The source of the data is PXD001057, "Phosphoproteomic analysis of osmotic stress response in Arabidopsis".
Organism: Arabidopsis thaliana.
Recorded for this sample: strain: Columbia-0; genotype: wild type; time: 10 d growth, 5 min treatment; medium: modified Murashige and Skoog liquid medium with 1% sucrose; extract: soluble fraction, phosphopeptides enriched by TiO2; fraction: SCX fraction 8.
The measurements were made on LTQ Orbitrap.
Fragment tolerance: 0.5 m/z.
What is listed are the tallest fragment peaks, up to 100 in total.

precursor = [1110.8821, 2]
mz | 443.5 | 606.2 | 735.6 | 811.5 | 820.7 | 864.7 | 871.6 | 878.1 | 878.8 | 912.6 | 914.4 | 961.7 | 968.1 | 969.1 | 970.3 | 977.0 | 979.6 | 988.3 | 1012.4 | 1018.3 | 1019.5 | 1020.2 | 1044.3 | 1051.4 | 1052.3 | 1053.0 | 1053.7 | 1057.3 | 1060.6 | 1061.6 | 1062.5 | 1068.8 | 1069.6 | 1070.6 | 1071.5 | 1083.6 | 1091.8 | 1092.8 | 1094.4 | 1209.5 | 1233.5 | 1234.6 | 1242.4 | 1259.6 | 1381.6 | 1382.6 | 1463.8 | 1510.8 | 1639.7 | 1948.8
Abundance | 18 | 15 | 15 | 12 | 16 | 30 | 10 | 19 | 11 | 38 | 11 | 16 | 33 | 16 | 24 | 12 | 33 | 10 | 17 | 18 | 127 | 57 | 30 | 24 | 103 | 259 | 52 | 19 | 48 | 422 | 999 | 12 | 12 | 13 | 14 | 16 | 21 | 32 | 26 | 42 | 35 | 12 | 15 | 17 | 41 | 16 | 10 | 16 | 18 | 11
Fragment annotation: 864.7 y6, 912.6 y15-H3PO4²⁺, 914.4 b9-H3PO4, 979.6 y7, 1012.4 b9, 1061.6 parent-H3PO4²⁺, 1094.4 y8, 1209.5 y9, 1242.4 b11, 1259.6 b12-H3PO4, 1381.6 y11, 1382.6 y11 M+1, 1948.8 b17-H3PO4
Sequence: GLES(ph)DEEGDDDDEEYMHR (high, 99%)
PTMs: phosphorylation on S4
Chemical formula: C84H122N23O44PS
Theoretical neutral mass: 2219.7474 Da
Precursor error: +1.0 ppm
Explained intensity: 25%
Backbone bonds with an ion: 5 of 17
Source protein: Periodic tryptophan protein 2 (PWP2, Q8VYZ5)
Protein's organism: Arabidopsis thaliana